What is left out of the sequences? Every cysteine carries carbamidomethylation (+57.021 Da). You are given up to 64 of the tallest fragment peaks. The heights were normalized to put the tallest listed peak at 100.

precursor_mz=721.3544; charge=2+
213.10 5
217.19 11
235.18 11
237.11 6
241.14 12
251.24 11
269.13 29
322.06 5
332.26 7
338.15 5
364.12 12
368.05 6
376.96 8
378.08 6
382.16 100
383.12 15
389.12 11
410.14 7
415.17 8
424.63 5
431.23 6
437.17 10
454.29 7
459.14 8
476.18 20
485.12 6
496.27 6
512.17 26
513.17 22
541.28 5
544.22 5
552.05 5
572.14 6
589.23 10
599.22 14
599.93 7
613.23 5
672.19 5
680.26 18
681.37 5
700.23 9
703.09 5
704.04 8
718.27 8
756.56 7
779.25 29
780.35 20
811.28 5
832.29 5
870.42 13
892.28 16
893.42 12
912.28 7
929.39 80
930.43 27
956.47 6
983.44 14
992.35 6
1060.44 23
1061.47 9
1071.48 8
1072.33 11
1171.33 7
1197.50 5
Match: MLHMPNELSGGQK, probability 0.99
Modified residues: none
Molecular formula: C60H100N18O19S2
Calculated monoisotopic mass: 1440.6854 Da
Mass error: +6.2 ppm
Share of listed intensity explained: 49%
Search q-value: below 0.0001
Neutral mass: 1440.694 Da
Assignments:
382.16	b3
929.39	y9
930.43	y9 13C
1060.44	y10
513.17	b4
476.18	y5
383.12	b3 13C
599.22	y11(2+)
364.12	b3-H2O
389.12	y4
217.19	a2
589.23	y6
700.23	y7-H2O
1061.47	y10 13C
459.14	y5-NH3
718.27	y7
332.26	y3
485.12	a4
832.29	y8
1197.50	y11

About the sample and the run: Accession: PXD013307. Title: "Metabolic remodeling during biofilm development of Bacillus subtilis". Sample origin: Bacillus subtilis subsp. subtilis NCIB 3610 = ATCC 6051 = DSM 10. Cleaved with trypsin. The spectra were recorded with HCD fragmentation. MS2 resolution: low (0.5 m/z tolerance).